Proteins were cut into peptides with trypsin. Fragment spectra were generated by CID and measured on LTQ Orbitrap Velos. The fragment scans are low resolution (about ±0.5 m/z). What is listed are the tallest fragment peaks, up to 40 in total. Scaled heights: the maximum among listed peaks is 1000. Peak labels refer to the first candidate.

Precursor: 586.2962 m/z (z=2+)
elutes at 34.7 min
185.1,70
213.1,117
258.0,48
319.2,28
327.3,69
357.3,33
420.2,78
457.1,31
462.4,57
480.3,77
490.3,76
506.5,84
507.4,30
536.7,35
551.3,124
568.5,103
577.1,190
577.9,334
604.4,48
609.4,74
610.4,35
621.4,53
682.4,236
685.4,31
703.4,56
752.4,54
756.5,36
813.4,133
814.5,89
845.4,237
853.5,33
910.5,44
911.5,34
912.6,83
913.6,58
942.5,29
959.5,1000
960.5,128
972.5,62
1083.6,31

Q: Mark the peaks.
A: 319.2 y3 +TAK, 420.2 y4 +T, 551.3 y5 +M, 682.4 y6 +M, 845.4 y7 +Y, 959.5 y8 +N, 480.3 y8^2+, 536.7 y9^2+ +I, 213.1 b2 +VI, 327.3 b3 +N, 490.3 b4 +Y, 621.4 b5 +M, 752.4 b6 +M, 853.5 b7 +T, 942.5 y8-NH3, 604.4 b5-NH3, 185.1 a2, 462.4 a4, 577.1 p-H2O^2+, 960.5 y8 isotope

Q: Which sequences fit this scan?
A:
1. VINYMMTTAK (0.99)

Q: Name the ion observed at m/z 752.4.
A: The peak at m/z 752.4 is assigned to b6, which represents the first 6 residues (VINYMM), charge 1+.